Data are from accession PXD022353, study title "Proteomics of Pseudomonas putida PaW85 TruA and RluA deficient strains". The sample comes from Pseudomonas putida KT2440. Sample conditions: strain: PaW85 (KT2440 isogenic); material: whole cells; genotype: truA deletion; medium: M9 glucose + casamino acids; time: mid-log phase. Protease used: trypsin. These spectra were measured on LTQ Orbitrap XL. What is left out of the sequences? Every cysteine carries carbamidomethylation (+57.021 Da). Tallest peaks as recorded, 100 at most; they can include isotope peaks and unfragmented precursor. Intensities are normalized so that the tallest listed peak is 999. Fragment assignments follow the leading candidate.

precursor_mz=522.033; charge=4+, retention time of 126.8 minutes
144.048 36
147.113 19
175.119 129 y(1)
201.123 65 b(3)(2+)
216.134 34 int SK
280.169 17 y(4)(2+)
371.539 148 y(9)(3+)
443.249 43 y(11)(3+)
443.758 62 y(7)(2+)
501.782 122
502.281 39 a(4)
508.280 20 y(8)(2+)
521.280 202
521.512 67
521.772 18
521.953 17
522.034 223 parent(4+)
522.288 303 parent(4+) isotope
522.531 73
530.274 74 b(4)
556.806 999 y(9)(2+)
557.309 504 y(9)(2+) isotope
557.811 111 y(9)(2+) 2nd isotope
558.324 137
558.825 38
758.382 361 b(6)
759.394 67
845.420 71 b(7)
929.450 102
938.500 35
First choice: IRMEIDSKPEVLDRLDR
Probability: 99%
Modified residues: none | Monoisotopic mass: 2084.1048 Da | Bonds covered: 9 of 16 | Protein: Chaperone protein ClpB (clpB, Q88Q71) | Species: Pseudomonas putida | Residues whose order the peaks leave open: I1-M3, I5-D6, V11-D13, R14-D16